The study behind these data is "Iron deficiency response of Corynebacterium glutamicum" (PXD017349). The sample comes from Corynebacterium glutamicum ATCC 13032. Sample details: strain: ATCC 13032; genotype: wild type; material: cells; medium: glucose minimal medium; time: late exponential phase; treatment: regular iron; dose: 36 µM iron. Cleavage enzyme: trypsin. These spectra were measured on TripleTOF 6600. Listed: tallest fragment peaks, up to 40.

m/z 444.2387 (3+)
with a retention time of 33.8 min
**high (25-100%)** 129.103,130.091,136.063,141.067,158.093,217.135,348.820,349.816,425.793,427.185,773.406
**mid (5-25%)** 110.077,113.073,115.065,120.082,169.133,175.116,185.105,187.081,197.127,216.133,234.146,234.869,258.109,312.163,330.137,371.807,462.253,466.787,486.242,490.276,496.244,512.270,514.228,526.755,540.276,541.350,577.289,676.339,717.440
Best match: NAPFKPVDDISK - 90%
Calculated mass: 1329.6929 Da; Precursor mass error: +1.1 ppm; Bonds covered: 5 of 11; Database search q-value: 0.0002; Protein match: Acetyl-CoA hydrolase (Cgl2569, Q8NMK4); Location: 238-249; Taxon: Corynebacterium glutamicum; Precursor neutral mass: 1329.694 Da; Order not fixed by the main ion series: N1-K5, D9-I10, S11-K12
Matched peaks: y2 = 234.146 | y4 = 462.253 | y5 = 577.289 | y6 = 676.339 | y7 = 773.406 | y1-H2O = 129.103 | y2-H2O = 216.133 | b10-H2O 2+ = 540.276 | a2 = 158.093 | internal PVDD = 427.185 | imm(F) = 120.082